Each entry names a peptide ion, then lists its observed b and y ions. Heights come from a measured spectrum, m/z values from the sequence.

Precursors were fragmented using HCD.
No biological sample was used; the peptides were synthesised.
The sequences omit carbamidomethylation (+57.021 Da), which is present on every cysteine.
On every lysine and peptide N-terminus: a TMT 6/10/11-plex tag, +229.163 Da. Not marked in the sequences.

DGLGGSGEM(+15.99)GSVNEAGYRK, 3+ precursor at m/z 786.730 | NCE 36
345.20=8398 (b1) | 348.22=300 (y3^2) | 376.28=5400 (y1) | 376.73=900 (y4^2) | 402.22=3799 (b2) | 412.25=10000 (y5^2) |
476.77=700 (y6^2) | 515.30=5601 (b3) | 532.38=500 (y2) | 533.80=1600 (y7^2) | 572.32=3201 (b4) | 583.33=2600 (y8^2) |
626.85=1200 (y9^2) | 629.35=2500 (b5) | 655.36=3899 (y10^2) | 716.38=3701 (b6) | 752.46=1600 (y4) | 773.40=3501 (b7) |
823.50=2700 (y5) | 902.44=7402 (b8) | 922.44=1000 (y16^2) | 952.54=1200 (y6) | 991.96=700 (b18^2) | 1007.50=1100 (y18^2) |
1066.58=3501 (y7) | 1165.65=1000 (y8) | 1193.53=1000 (b11) | 1252.68=800 (y9) | 1309.71=1801 (y10)

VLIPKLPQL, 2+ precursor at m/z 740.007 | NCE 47
260.16=300 (y2) | 329.24=10000 (b1) | 357.21=1300 (y3) | 442.32=9902 (b2) | 470.30=200 (y4) | 505.36=1100 (b5^2) |
555.41=3601 (b3) | 561.90=200 (b6^2) | 827.56=100 (y5) | 924.61=500 (y6)

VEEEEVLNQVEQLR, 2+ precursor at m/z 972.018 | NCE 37
175.12=5801 (y1) | 288.20=1000 (y2) | 329.24=5801 (b1) | 416.26=4199 (y3) | 458.28=4900 (b2) | 545.30=1300 (y4) |
587.32=3601 (b3) | 644.37=1100 (y5) | 716.37=3999 (b4) | 772.43=1200 (y6) | 845.41=10000 (b5) | 886.47=2000 (y7) |
944.48=7798 (b6) | 999.56=2500 (y8) | 1057.56=3899 (b7) | 1098.63=2600 (y9) | 1171.60=2300 (b8) | 1227.67=2200 (y10) |
1299.66=1300 (b9) | 1356.71=2000 (y11) | 1398.73=500 (b10) | 1485.75=1801 (y12) | 1527.77=500 (b11) | 1614.80=2700 (y13) |
1655.83=100 (b12) | 1768.92=1200 (b13)

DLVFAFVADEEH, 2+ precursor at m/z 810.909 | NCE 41
156.08=10000 (y1) | 285.12=600 (y2) | 345.20=3401 (b1) | 350.15=100 (y6^2) | 414.16=300 (y3) | 458.28=3999 (b2) |
529.19=200 (y4) | 557.35=4900 (b3) | 600.23=200 (y5) | 704.42=4099 (b4) | 775.46=4800 (b5) | 922.52=2300 (b6) |
1021.59=300 (b7) | 1207.66=200 (b9)

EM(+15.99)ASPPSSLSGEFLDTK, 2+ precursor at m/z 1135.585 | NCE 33
359.21=2000 (b1) | 376.28=2500 (y1) | 477.32=10000 (y2) | 506.25=900 (b2) | 577.29=2000 (b3) | 592.35=2200 (y3) |
664.32=5498 (b4) | 705.43=1000 (y4) | 803.93=5801 (y13^2) | 852.50=1500 (y5) | 945.45=300 (b7) | 981.55=400 (y6) |
1032.49=200 (b8) | 1038.57=1100 (y7) | 1125.60=1500 (y8) | 1145.57=500 (b9) | 1232.60=300 (b10) | 1238.68=500 (y9) |
1325.71=500 (y10) | 1412.75=300 (y11) | 1418.67=300 (b12) | 1509.80=800 (y12) | 1606.85=2900 (y13) | 1693.88=500 (y14) |
1793.85=300 (b15)